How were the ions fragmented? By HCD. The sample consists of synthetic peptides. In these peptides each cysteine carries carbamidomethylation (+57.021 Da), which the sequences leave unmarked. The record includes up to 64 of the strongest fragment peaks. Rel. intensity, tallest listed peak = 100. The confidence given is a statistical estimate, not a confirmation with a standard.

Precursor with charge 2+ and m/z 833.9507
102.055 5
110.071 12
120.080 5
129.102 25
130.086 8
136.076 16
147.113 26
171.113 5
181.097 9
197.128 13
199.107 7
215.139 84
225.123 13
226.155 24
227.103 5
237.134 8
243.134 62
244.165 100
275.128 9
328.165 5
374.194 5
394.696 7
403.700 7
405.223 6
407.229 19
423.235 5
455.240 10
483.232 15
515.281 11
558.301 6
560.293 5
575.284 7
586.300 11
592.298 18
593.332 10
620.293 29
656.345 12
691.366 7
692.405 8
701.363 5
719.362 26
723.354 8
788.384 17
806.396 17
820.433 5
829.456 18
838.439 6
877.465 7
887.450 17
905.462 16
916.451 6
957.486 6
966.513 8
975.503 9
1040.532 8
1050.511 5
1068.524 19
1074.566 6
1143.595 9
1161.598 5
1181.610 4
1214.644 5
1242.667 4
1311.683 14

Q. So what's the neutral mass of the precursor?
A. 1665.887 Da, where the mass equals 2 times (m/z − 1.00728).

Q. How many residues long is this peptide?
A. It contains 14 residues.

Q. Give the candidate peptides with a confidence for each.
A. ELLPTFHHVSVYPK
Confidence: 0.99

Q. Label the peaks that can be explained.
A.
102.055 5 a1
110.071 12 H immonium
120.080 5 F immonium
129.102 25 y1-H2O
130.086 8 y1-NH3
136.076 16 Y immonium
147.113 26 y1
171.113 5 internal-PT-CO
181.097 9 internal-PT-H2O
197.128 13 unknown
199.107 7 internal-PT
215.139 84 a2
225.123 13 b2-H2O
226.155 24 y2-H2O
227.103 5 unknown
237.134 8 internal-HV
243.134 62 b2
244.165 100 y2
275.128 9 unknown
328.165 5 unknown
374.194 5 internal-HHV
394.696 7 unknown
403.700 7 unknown
405.223 6 unknown
407.229 19 y3
423.235 5 internal-HVSV
455.240 10 unknown
483.232 15 internal-PTFH
515.281 11 unknown
558.301 6 unknown
560.293 5 unknown
575.284 7 unknown
586.300 11 unknown
592.298 18 unknown
593.332 10 y5
620.293 29 internal-PTFHH
656.345 12 y11^2
691.366 7 unknown
692.405 8 unknown
701.363 5 unknown
719.362 26 internal-PTFHHV
723.354 8 unknown
788.384 17 unknown
806.396 17 unknown
820.433 5 b7-H2O
829.456 18 y7
838.439 6 b7
877.465 7 unknown
887.450 17 unknown
905.462 16 unknown
916.451 6 unknown
957.486 6 b8-H2O
966.513 8 y8
975.503 9 b8
1040.532 8 unknown
1050.511 5 unknown
1068.524 19 unknown
1074.566 6 b9
1143.595 9 b10-H2O
1161.598 5 b10
1181.610 4 unknown
1214.644 5 unknown
1242.667 4 b11-H2O
1311.683 14 y11